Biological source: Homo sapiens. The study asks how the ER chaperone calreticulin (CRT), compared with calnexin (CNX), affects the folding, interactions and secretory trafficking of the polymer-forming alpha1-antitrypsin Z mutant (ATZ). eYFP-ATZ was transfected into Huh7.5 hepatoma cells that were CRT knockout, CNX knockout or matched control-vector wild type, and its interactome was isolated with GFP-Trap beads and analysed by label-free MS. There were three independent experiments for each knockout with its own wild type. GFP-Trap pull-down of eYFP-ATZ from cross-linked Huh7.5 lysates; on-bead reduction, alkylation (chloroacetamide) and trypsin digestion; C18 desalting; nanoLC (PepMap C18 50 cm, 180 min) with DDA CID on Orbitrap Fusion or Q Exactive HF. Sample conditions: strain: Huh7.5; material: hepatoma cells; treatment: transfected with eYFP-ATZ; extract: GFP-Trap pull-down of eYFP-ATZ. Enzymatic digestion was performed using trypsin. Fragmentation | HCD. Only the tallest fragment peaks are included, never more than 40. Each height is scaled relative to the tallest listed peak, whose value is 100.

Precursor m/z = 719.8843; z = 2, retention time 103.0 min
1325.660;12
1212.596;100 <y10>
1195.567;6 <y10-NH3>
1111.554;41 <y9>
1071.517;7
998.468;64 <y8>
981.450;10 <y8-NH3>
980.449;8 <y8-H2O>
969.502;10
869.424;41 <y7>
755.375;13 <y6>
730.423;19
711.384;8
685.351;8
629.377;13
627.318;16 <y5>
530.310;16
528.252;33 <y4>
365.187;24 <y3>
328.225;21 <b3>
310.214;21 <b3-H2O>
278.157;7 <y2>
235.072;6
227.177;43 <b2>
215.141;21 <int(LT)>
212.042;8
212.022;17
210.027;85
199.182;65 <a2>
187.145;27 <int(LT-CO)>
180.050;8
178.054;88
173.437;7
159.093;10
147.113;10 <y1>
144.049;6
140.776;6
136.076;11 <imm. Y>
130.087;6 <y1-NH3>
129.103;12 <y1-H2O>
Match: ILTLENQVYSMK
Estimated confidence: 99%
PTMs: none
Chemical formula: C64H107N15O20S
Theoretical neutral mass: 1437.7538 Da
Precursor mass error: +0.2 ppm
Bond coverage: 10 of 11
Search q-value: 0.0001
Source protein: Golgin subfamily A member 4 (GOLGA4, Q13439)
Position in protein: 1587-1598
Observed mass: 1437.754 Da
Order taken from the database: none